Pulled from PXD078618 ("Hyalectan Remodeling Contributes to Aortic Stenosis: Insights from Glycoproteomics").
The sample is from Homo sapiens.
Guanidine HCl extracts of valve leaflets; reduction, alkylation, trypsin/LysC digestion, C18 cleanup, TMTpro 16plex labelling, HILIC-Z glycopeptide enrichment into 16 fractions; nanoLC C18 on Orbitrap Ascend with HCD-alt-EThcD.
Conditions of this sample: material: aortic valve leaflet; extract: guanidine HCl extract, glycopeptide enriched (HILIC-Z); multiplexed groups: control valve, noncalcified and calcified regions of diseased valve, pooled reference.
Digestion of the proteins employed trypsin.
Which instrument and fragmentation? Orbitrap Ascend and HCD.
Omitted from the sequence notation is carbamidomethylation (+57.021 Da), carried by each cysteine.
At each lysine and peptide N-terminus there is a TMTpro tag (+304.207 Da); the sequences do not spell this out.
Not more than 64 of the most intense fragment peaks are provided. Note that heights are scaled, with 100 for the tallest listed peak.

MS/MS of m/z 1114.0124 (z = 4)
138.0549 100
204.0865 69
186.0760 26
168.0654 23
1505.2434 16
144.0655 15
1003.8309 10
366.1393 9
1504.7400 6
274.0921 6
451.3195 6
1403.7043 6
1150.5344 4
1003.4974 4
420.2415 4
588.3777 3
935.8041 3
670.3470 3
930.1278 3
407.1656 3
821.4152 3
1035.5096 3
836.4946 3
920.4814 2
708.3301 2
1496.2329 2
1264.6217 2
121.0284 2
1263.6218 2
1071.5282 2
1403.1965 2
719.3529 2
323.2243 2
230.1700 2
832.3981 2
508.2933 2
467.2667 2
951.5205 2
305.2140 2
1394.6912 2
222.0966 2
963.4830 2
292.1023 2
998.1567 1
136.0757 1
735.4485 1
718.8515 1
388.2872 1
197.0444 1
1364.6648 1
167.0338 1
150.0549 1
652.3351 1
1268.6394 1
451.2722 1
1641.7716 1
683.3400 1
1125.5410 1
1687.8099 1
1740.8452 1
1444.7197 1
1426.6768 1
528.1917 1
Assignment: DQCIVDDITYNVNDTFHK with an N-glycan of about 1648 Da, composition not settled (90%)
Observed mass: 4452.020 Da
Peak annotations:
immonium Y: 136.0757
HexNAc fragment: 138.0549
HexNAc fragment: 144.0655
HexNAc-2H2O: 168.0654
HexNAc-H2O: 186.0760
HexNAc: 204.0865
tag ion: 305.2140
HexHexNAc: 366.1393
b(1): 420.2415
y(1): 451.3195
Hex2HexNAc: 528.1917
y(2): 588.3777
b(3): 708.3301
y(3): 735.4485
b(4): 821.4152
y(4): 836.4946
b(5): 920.4814
Y0(3+): 935.8041
y(5): 951.5205
Y1(3+): 1003.4974
Y1(3+) 13C: 1003.8309
b(6): 1035.5096
b(7): 1150.5344
b(8): 1263.6218
b(8) 13C: 1264.6217
b(9): 1364.6648
Y0(2+): 1403.1965
Y0(2+) 13C: 1403.7043
Y1(2+): 1504.7400
Y1(2+) 13C: 1505.2434
b(11): 1641.7716
b(12): 1740.8452